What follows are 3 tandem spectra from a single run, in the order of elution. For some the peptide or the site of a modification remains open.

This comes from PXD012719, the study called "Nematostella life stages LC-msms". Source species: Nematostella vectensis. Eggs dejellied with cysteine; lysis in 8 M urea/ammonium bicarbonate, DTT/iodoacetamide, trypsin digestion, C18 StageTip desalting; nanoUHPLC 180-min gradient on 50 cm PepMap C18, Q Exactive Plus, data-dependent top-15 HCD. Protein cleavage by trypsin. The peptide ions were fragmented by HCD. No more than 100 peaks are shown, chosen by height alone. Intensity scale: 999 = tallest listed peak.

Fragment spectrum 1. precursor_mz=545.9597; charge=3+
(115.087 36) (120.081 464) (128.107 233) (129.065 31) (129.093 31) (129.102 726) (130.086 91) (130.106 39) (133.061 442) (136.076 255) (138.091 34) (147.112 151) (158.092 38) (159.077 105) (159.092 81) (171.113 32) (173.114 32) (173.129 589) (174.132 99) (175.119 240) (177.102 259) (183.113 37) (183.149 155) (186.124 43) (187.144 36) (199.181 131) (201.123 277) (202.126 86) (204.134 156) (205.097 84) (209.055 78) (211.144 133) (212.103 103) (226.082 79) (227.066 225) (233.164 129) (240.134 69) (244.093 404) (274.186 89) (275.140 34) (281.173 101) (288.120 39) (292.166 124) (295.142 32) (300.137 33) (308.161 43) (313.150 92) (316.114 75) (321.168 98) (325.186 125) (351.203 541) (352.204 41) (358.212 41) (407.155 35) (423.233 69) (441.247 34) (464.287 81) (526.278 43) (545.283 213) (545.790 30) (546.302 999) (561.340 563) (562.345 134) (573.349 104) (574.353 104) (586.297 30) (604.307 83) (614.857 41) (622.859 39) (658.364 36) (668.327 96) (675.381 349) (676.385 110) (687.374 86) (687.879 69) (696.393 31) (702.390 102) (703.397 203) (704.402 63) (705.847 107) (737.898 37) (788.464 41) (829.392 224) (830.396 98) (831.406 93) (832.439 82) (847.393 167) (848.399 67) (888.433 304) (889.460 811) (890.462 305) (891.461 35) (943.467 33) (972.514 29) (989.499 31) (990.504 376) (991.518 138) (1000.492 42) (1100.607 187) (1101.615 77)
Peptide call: DQYKPNTLNPIFGK picked at isotope +1
Confidence: 99%
Other possibilities: nothing close
Modifications: none; Taxon: Nematostella vectensis; Measured neutral mass: 1634.857 Da (M+1 peak)
Peak identities: y(1) = 147.11 | y(2) = 204.13 | y(3) = 351.20 | y(4) = 464.29 | y(5) = 561.34 | y(5)²⁺ = 281.17 | y(6) = 675.38 | y(7) = 788.46 | y(10) = 1100.61 | y(11)²⁺ = 614.86 | y(12)²⁺ = 696.39 | b(2) = 244.09 | b(3) = 407.16 | b(7) = 847.39 | b(10)²⁺ = 586.30 | y(1)-H2O = 129.10 | y(1)-NH3 = 130.09 | y(2)-H2O = 186.12 | y(12)-H2O²⁺ = 687.37 | b(2)-H2O = 226.08 | b(2)-NH3 = 227.07 | b(7)-H2O = 829.39 | int(PNT-H2O) = 295.14 | int(PNT) = 313.15 | int(LNP) = 325.19 | int(PIF) = 358.21 | int(KPNT) = 441.25 | imm(F) = 120.08 | imm(Y) = 136.08 | y(1)-H2O 13C = 130.11 | y(3) 13C = 352.20 | y(5) 13C = 562.35 | y(6) 13C = 676.39 | y(12)-H2O²⁺ 13C = 687.88 | b(7)-H2O 13C = 830.40 | b(7)-H2O 13C2 = 831.41 | b(7) 13C = 848.40 | y(10) 13C = 1101.62

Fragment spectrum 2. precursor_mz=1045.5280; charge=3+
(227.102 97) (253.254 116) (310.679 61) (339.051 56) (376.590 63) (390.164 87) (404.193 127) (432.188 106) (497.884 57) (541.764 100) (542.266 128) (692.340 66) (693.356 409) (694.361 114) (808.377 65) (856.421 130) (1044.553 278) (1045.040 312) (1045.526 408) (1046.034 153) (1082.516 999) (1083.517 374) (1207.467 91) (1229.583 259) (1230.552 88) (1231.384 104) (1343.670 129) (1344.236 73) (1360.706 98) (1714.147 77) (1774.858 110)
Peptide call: QTVTISGLFAQDVPNGYLFPEYPSSFQK picked at isotope +1
Confidence: 50%
Other possibilities: QTVTISGLFAQDVPN(deam)GYLFPEYPSSFQK (5%)
The extra dalton could be deamidation or an isotope peak.
Measured neutral mass: 3133.562 Da (M+1 peak)
Peak identities (best match): y(6) = 693.36 | y(7) = 856.42 | y(9) = 1082.52 | y(9)²⁺ = 541.76 | y(10) = 1229.58 | b(13) = 1360.71 | b(17)-NH3 = 1774.86 | int(PE) = 227.10 | int(PEY) = 390.16 | int(PNGY) = 432.19 | int(PNGYLF) = 692.34 | y(9)²⁺ 13C = 542.27 | y(6) 13C = 694.36 | y(9) 13C = 1083.52

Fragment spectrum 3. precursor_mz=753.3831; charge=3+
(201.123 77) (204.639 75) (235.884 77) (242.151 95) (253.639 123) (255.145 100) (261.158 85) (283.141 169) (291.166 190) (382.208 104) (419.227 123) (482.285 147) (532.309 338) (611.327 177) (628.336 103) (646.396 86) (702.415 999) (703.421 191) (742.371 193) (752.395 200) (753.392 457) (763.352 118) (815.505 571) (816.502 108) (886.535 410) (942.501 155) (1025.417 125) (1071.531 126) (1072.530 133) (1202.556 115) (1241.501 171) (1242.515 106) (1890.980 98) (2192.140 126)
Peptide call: YGDVEQAN(deam)FFSLALGLIQGSK
Confidence: 65%
Other possibilities: YGDVEQ(deam)ANFFSLALGLIQGSK (20%)
Taxon: Nematostella vectensis; Measured neutral mass: 2257.127 Da
Peak identities (best match): y(3) = 291.17 | y(4) = 419.23 | y(5) = 532.31 | y(7) = 702.42 | y(8) = 815.51 | y(9) = 886.54 | b(9) = 1025.42 | b(11)-H2O = 1241.50 | int(SL) = 201.12 | int(IQ) = 242.15 | y(7) 13C = 703.42 | y(8) 13C = 816.50 | b(11)-H2O 13C = 1242.52